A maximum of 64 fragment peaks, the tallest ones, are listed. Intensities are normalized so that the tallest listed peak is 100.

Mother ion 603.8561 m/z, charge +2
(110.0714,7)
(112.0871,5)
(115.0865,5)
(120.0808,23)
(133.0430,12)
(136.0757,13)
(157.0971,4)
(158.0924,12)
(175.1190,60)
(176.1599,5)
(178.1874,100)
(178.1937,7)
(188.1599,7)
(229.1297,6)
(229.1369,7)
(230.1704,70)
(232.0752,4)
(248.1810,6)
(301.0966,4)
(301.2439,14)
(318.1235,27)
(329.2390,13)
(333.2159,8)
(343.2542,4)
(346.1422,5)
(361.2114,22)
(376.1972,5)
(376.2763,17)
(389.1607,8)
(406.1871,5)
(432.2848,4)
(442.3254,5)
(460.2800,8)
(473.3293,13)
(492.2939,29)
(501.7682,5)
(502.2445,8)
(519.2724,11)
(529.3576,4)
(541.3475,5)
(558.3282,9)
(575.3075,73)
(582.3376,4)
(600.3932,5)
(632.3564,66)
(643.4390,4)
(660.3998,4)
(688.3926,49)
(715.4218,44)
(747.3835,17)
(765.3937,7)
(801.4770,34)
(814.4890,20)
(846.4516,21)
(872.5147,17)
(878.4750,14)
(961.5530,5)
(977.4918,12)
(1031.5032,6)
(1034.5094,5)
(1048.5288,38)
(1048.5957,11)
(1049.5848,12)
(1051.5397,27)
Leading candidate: (+229.16)-VLSADVFAR
Certainty: 99%
PTMs: a TMT 6/10/11-plex tag on the N-terminus
Theoretical neutral mass: 1205.6971 Da
Error: +0.4 ppm
Intensity explained: 33%
Bond coverage: 8 of 8
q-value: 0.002
Protein match: Methionine--tRNA ligase, cytoplasmic (MARS1, P56192)
Protein positions: 288-296
Organism: Homo sapiens
Neutral mass: 1205.698 Da
Residues the ladder does not order: none
Peak assignments: {"112.0871": "immonium R-NH3", "120.0808": "immonium F", "158.0924": "y1-NH3", "175.1190": "y1", "229.1297": "y2-NH3", "230.1704": "cleaved tag", "301.2439": "a1", "329.2390": "b1", "376.1972": "y3-NH3", "442.3254": "b2", "492.2939": "y4", "529.3576": "b3", "600.3932": "b4", "715.4218": "b5", "747.3835": "y7-H2O", "765.3937": "y7", "814.4890": "b6", "878.4750": "y8", "961.5530": "b7"}

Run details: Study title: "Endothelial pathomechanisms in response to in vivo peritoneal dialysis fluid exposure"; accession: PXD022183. The origin of the sample is Homo sapiens. Peptides were generated by digestion with trypsin. Acquired on Q Exactive with HCD.